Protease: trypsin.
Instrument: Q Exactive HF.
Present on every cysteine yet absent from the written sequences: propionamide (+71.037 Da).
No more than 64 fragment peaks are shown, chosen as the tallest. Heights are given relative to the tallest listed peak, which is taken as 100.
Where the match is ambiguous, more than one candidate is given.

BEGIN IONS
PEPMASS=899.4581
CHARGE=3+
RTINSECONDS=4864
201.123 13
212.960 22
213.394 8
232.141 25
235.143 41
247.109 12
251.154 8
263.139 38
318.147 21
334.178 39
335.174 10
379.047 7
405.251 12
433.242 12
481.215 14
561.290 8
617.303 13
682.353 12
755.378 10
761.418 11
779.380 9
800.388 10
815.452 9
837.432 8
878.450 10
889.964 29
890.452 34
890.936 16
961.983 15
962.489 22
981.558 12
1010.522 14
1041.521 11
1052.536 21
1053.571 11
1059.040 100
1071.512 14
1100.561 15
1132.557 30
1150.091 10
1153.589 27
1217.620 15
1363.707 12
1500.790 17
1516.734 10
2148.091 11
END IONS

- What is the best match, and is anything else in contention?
  1) YVAVM(ox)PPHIGDHPLTGAYTVTLDGR (confident, 99%)

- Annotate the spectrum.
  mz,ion
201.123,int TV
232.141,y2
235.143,a2
247.109,int VM(ox)
263.139,b2
318.147,int AVM(ox)
334.178,b3
405.251,a4
433.242,b4
561.290,y5
617.303,int PPHIGD
682.353,y13(2+)
761.418,y7
961.983,y18(2+)
962.489,y18(2+) iso1
1010.522,y19(2+)
1052.536,y10
1059.040,y20(2+)
1100.561,y21-64(2+)
1132.557,y21(2+)
1153.589,y11
1217.620,y23(2+)
1363.707,y13
1500.790,y14

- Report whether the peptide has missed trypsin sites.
  No missed sites.

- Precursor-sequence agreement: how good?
  The calculated m/z is 899.4549, so the error is +3.6 ppm.